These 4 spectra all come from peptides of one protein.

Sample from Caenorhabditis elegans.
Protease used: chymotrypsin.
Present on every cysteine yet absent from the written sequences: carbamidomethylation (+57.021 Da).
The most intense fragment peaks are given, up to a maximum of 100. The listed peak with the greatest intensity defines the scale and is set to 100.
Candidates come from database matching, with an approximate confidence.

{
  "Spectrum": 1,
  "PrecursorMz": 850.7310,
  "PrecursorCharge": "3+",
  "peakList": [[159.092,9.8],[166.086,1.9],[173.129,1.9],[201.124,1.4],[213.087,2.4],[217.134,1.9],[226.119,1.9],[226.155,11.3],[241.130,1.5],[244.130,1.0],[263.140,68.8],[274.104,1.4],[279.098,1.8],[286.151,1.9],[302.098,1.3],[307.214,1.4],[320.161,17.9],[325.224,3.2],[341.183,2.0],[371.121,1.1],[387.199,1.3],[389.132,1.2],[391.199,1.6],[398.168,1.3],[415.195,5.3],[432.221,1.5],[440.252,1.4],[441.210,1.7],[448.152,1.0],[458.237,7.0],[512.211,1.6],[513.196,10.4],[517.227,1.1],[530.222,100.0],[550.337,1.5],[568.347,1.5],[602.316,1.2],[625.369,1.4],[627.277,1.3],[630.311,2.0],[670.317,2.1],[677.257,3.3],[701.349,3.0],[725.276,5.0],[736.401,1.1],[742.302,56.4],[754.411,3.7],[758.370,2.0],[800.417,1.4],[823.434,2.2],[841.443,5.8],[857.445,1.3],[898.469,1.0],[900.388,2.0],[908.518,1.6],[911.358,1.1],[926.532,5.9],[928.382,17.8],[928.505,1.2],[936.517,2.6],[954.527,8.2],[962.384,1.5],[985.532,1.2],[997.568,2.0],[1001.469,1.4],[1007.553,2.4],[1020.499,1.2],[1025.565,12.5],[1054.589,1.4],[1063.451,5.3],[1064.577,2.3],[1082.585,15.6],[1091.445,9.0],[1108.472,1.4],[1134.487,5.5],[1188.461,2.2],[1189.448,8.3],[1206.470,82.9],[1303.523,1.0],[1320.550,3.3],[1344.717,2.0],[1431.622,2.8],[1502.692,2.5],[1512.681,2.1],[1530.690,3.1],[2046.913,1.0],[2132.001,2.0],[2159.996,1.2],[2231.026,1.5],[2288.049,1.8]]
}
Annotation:
y1	166.086
y2	263.140
y3	320.161
y4	391.199
y10	1020.499
y13	1344.717
b2	286.151
b3	415.195
b4	530.222
b5	627.277
b6	742.302
b7	928.382
b8	1091.445
b9	1206.470
b10	1303.523
b11	1431.622
b12	1530.690
b17	2046.913
b18	2159.996
b19	2231.026
b20	2288.049
b3-17	398.168
b4-18	512.211
b4-17	513.196
b6-17	725.276
b7-17	911.358
b9-18	1188.461
b9-17	1189.448
b12-18	1512.681
a3	387.199
a7	900.388
a8	1063.451
a12	1502.692
a18	2132.001
internal SL-28	173.129
internal SL	201.124
internal DP	213.087
internal AGP	226.119
internal PK	226.155
internal KD	244.130
internal GES	274.104
internal YD	279.098
internal DGE	302.098
internal PKV	325.224
internal DPK	341.183
internal DGES	389.132
internal DPKV	440.252
internal PKVKD	568.347
internal PKVKDG	625.369
internal PDWYD	677.257
Imm-W	159.092
Match: REEDPDWYDPKVKDGESLAGPF (confidence 99%)

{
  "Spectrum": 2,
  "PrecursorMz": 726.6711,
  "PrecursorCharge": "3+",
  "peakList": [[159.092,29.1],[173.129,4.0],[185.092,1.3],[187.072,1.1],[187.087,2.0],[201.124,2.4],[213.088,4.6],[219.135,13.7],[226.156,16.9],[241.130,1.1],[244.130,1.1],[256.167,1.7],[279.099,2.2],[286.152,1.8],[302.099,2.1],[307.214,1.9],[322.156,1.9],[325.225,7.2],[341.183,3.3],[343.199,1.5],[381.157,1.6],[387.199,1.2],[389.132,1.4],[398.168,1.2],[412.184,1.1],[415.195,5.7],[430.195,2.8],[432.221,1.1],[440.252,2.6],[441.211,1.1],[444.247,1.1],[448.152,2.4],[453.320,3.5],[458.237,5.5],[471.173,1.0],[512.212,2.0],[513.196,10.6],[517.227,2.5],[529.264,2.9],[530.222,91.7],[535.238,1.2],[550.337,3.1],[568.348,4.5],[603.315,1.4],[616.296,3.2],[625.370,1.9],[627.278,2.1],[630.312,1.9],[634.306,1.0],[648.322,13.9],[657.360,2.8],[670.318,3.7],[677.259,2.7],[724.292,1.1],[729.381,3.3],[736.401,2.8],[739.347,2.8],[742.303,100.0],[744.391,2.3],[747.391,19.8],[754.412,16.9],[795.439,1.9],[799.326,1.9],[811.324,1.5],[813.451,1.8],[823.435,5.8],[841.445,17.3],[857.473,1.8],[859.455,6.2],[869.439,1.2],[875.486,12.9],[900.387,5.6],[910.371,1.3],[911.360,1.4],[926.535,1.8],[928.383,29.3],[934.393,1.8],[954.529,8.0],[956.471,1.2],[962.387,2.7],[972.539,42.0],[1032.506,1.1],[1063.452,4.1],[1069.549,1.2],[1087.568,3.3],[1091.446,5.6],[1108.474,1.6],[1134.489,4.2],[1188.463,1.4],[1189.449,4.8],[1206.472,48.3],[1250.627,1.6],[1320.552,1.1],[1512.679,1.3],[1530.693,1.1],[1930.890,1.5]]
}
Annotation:
y2	219.135
y6	648.322
y7	747.391
y8	875.486
y9	972.539
y10	1087.568
y11	1250.627
b2	286.152
b3	415.195
b4	530.222
b5	627.278
b6	742.303
b7	928.383
b8	1091.446
b9	1206.472
b12	1530.693
y2-18	201.124
y6-18	630.312
y7-18	729.381
y8-18	857.473
y9-18	954.529
y10-18	1069.549
b3-17	398.168
b4-18	512.212
b4-17	513.196
b6-18	724.292
b7-18	910.371
b7-17	911.360
b9-18	1188.463
b9-17	1189.449
b12-18	1512.679
a3	387.199
a7	900.387
a8	1063.452
internal DP-28	185.092
internal GE	187.072
internal DP	213.088
internal PK	226.156
internal KD	244.130
internal YD	279.099
internal DGE	302.099
internal PKV	325.225
internal DPK	341.183
internal VKD	343.199
internal DGES	389.132
internal KDGE	430.195
internal DPKV	440.252
internal PKVK	453.320
internal EEDP	471.173
internal PKVKD	568.348
internal PKVKDG	625.370
internal PDWYD	677.259
Imm-W	159.092
Match: REEDPDWYDPKVKDGESL (confidence 99%)

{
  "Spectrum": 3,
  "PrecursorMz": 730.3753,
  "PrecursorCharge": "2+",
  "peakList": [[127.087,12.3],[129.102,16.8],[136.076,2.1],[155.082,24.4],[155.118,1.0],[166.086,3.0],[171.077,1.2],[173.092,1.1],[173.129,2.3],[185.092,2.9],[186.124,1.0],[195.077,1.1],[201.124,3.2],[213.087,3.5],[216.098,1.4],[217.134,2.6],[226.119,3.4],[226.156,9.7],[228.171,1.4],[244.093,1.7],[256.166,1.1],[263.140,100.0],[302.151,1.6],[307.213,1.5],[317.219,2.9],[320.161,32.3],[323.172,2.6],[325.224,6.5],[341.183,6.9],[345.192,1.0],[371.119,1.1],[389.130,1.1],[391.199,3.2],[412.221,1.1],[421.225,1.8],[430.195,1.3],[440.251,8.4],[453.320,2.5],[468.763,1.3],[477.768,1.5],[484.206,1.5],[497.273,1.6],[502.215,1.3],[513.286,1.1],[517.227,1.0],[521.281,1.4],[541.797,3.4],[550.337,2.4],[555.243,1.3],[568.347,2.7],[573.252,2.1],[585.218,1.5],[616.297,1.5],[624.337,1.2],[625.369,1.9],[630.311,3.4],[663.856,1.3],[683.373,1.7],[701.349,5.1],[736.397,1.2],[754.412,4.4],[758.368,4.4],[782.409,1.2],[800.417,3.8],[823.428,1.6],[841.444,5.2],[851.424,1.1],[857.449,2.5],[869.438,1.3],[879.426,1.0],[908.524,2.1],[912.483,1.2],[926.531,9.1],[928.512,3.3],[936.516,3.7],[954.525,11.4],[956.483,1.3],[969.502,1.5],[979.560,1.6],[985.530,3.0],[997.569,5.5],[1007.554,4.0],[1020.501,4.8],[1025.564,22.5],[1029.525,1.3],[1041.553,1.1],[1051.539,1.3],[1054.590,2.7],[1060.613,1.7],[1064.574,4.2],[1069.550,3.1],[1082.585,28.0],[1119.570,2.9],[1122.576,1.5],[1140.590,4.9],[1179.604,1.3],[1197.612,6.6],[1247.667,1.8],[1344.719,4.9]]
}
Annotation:
y1	166.086
y2	263.140
y3	320.161
y4	391.199
y10	1020.501
y11	1119.570
y12	1247.667
y12(2+)	624.337
y13	1344.719
b2	213.087
b3	341.183
b4	440.251
b5	568.347
b6	683.373
b8	869.438
b10	1069.550
b11	1140.590
b12	1197.612
y3-18	302.151
y13-18(2+)	663.856
b2-18	195.077
b3-18	323.172
b5-18	550.337
b8-18	851.424
b10-18	1051.539
b11-18	1122.576
b12-18	1179.604
a2	185.092
a8	841.444
a10	1041.553
internal GP-28	127.087
internal GP	155.082
internal SL-28	173.129
internal SL	201.124
internal AGP	226.119
internal PK	226.156
internal KV	228.171
internal PKV	325.224
internal DGES	389.130
internal KDGE	430.195
internal PKVK	453.320
internal PKVKDG	625.369
Match: DPKVKDGESLAGPF (confidence 99%)

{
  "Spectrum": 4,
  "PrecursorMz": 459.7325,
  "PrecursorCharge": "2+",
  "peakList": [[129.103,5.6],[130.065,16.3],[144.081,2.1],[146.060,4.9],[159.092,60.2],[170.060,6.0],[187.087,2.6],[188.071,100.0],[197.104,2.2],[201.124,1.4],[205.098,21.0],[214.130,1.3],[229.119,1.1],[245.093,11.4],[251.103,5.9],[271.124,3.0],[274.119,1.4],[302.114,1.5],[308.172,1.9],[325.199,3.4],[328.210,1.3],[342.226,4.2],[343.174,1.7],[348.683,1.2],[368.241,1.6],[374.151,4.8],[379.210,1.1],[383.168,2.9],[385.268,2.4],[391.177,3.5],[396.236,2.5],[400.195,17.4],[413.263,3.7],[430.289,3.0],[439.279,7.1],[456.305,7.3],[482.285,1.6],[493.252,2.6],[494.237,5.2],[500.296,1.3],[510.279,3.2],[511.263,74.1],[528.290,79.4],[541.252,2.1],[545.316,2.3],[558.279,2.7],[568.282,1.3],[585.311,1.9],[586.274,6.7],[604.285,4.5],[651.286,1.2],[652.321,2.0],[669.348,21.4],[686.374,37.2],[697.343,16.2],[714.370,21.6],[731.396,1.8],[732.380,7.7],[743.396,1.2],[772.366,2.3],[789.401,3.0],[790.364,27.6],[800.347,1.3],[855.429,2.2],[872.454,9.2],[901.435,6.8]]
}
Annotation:
y1	205.098
y2	391.177
y6	790.364
b3	342.226
b4	413.263
b5	528.290
b6	714.370
y1-18	187.087
b3-17	325.199
b4-17	396.236
b5-18	510.279
b5-17	511.263
b6-17	697.343
b6-18(2+)	348.683
a4	385.268
a5	500.296
a6	686.374
internal GR	214.130
internal DW-28	274.119
internal DW	302.114
internal RAD	343.174
internal GRAD	400.195
Imm-W	159.092
Match: KGRADWW (confidence 99%)

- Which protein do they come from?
  Complex I-B14.7 (nduf-11, Q17512).

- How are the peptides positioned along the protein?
  KGRADWW (29-35), REEDPDWYDPKVKDGESL (58-75), REEDPDWYDPKVKDGESLAGPF (58-79), DPKVKDGESLAGPF (66-79).

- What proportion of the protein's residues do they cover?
  29 of 327 residues; coverage 9%.